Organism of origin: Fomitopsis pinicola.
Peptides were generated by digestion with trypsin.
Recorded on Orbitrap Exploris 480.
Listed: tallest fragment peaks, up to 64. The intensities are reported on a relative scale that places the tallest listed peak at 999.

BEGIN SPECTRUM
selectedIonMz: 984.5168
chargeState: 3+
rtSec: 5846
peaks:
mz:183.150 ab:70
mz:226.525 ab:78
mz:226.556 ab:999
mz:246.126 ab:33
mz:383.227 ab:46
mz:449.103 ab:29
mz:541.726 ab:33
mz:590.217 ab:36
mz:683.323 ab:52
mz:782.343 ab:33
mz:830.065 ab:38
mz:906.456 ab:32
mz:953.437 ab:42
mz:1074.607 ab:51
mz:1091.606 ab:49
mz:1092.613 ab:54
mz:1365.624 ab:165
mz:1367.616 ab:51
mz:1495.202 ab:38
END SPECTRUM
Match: QKPLAPDELVPITALPEWAQQGFSGMK
Estimated confidence: 60%
Measured neutral mass: 2950.529 Da
Interpreted peaks: 1365.624 (y12) | 1092.613 (b10 iso1) | 683.323 (y12^2) | 1091.606 (b10) | 953.437 (y9)